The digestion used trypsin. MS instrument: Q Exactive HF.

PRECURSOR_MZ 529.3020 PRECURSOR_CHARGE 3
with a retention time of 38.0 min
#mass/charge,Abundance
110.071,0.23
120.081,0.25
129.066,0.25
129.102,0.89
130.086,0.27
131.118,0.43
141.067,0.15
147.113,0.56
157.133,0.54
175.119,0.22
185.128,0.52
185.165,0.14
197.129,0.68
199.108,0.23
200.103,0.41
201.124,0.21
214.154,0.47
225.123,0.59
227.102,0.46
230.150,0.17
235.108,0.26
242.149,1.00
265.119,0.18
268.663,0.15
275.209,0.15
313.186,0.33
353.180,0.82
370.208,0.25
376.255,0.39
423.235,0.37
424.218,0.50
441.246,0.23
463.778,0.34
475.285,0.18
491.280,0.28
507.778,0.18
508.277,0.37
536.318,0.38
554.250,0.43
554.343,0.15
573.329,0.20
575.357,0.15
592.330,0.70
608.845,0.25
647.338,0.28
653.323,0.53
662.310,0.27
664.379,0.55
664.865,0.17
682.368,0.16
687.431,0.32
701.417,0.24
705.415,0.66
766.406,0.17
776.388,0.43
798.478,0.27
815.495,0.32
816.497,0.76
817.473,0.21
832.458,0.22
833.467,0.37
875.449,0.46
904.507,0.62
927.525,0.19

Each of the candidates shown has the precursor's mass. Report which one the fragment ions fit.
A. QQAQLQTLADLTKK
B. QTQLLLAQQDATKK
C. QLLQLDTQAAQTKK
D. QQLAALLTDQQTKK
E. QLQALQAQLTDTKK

The answer is E.

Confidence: 99%
Matched peaks: 242.149: b2, 129.102: y1-H2O, 353.180: b3-NH3, 592.330: y5, 705.415: y6, 904.507: y8, 225.123: b2-NH3, 147.113: y1, 664.379: b6-H2O, 157.133: int. AL-CO, 185.128: int. AL, 424.218: b4-NH3, 214.154: a2, 200.103: int. QA, 376.255: y3, 536.318: b5-H2O, 423.235: b4-H2O, 833.467: y7, 508.277: y9-NH3++, 313.186: int. LQA, 491.280: y4, 130.086: y1-NH3, 608.845: y11++, 370.208: b3, 441.246: b4, 573.329: y10++, 507.778: y9-H2O++, 230.150: int. TK, 275.209: y2